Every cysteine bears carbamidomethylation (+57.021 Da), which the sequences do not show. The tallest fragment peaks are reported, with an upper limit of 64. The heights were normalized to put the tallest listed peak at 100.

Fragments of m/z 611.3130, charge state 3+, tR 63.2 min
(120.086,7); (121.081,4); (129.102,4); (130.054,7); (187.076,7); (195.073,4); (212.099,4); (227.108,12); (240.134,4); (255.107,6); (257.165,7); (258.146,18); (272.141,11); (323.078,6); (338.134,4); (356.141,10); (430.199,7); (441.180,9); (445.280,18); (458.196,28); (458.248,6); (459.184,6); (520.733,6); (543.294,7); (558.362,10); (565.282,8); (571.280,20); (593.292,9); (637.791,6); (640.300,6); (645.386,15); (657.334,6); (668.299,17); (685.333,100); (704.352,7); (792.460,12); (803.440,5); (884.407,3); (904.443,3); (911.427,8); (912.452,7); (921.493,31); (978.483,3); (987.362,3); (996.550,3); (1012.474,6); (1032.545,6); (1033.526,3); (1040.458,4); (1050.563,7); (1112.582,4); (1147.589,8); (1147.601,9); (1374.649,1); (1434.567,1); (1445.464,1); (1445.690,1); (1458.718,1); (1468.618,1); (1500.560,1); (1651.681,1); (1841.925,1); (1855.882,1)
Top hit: DRGELNPEEFSIGLQK
Conf.: firm
Modified residues: none; Molecular formula: C79H126N22O28; Monoisotopic mass: 1830.9112 Da; Cleavages seen: 9 of 15
Fragment ions:
* 445.280 = y4
* 558.362 = y5
* 645.386 = y6
* 792.460 = y7
* 921.493 = y8
* 1050.563 = y9
* 1147.601 = y10
* 458.196 = b4
* 571.280 = b5
* 685.333 = b6
* 911.427 = b8
* 1040.458 = b9
* 520.733 = b9(2+)
* 637.791 = b11(2+)
* 129.102 = y1-H2O
* 258.146 = y2-NH3
* 1032.545 = y9-H2O
* 1033.526 = y9-NH3
* 255.107 = b2-NH3
* 441.180 = b4-NH3
* 668.299 = b6-NH3
* 657.334 = a6
* 1012.474 = a9

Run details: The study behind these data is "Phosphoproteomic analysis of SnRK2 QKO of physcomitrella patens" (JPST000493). Conditions of this sample: organism: Physcomitrella patens. Digest: trypsin. MS used: TripleTOF 5600.